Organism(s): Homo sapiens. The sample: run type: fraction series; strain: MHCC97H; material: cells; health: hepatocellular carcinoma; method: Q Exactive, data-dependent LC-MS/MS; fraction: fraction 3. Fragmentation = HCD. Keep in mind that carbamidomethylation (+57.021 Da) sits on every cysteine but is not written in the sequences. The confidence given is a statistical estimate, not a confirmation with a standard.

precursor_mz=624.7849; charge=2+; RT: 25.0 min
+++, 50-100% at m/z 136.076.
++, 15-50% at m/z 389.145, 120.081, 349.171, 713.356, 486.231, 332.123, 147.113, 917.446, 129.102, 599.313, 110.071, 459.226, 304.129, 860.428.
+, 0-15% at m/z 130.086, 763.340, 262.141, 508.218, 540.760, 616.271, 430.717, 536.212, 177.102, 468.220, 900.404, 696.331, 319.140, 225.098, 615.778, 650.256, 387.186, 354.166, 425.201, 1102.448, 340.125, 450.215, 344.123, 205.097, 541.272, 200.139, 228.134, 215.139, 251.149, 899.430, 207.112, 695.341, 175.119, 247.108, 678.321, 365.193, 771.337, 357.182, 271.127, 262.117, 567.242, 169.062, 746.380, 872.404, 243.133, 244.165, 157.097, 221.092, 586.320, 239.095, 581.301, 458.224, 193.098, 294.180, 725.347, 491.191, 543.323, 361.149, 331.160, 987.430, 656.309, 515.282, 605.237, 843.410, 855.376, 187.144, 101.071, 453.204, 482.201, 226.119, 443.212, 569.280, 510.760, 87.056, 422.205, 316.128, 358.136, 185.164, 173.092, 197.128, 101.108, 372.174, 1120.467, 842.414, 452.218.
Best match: (-17.03)-QGYGFNLHSDK
Probability correct: 99%
Molecular formula: C56H77N15O18; Monoisotopic mass: 1247.5571 Da; Precursor error: -1.5 ppm; Share of listed intensity explained: 86%; Cleavages seen: 9 of 10; Protein: Na(+)/H(+) exchange regulatory cofactor NHE-RF2 (NHERF2, Q15599)
Peak identities: Y immonium at 136.076 | b4 at 389.145 | F immonium at 120.081 | y3 at 349.171 | y6 at 713.356 | y4 at 486.231 | b3 at 332.123 | y1 at 147.113 | y8 at 917.446 | y1-H2O at 129.102 | y5 at 599.313 | H immonium at 110.071 | y8^2 at 459.226 | a3 at 304.129 | y7 at 860.428 | y1-NH3 at 130.086 | b7 at 763.340 | y2 at 262.141 | a5 at 508.218 | y9^2 at 540.760 | precursor-NH3^2 at 616.271 | y7^2 at 430.717 | b5 at 536.212 | int GF-CO at 177.102 | y4-H2O at 468.220 | b8 at 900.404 | y6-NH3 at 696.331 | int GFN at 319.140 | int HS at 225.098 | precursor-H2O^2 at 615.778 | b6 at 650.256 | b10 at 1102.448 | int HSD at 340.125 | int GF at 205.097 | int NL-CO at 200.139 | int NL at 228.134 | int LH at 251.149 | y8-H2O at 899.430 | y6-H2O at 695.341 | int NLH at 365.193 | y6^2 at 357.182 | int FN at 262.117 | b2 at 169.062 | a8 at 872.404 | int GY at 221.092 | y5-H2O at 581.301 | int GY-CO at 193.098 | a4 at 361.149 | y3-H2O at 331.160 | b9 at 987.430 | Q immonium at 101.071 | int YGFN at 482.201 | N immonium at 87.056 | y7-NH3^2 at 422.205 | K immonium at 101.108 | y7-H2O at 842.414